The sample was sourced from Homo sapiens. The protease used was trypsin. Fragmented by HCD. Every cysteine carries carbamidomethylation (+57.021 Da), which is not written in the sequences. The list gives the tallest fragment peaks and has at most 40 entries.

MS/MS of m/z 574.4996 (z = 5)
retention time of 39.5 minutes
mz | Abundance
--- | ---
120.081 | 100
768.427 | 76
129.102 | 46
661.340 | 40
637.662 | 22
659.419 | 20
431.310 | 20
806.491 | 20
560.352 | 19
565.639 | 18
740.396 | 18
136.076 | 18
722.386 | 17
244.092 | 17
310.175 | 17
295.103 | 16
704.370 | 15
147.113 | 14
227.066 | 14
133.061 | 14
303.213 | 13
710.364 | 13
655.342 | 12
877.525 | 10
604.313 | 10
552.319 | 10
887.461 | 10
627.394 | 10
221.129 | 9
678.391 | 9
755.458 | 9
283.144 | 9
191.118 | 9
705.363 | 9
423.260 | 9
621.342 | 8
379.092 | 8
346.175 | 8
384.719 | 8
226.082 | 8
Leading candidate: KLFYSTFATDDRKEGMTAFVEKRK
Est. probability: 0.99
PTMs: none
Precursor error: -0.8 ppm
Intensity explained: 60%
Cleavages seen: 12 of 23
Protein: Enoyl-CoA hydratase, mitochondrial (ECHS1, P30084)
Residues: 261-284
Order not shown by the fragments: K1-Y4, S5-T6, T9-D10, D11-T17
Peak annotations: 120.081 (imm. F), 129.102 (y1-18), 136.076 (imm. Y), 147.113 (y1), 303.213 (y2), 431.310 (y3), 552.319 (b4), 560.352 (y4), 565.639 (y14^3+), 621.342 (b5-18), 637.662 (y16^3+), 659.419 (y5), 661.340 (y17^3+), 710.364 (y18^3+), 722.386 (b6-18), 740.396 (b6), 806.491 (y6), 877.525 (y7), 887.461 (b7)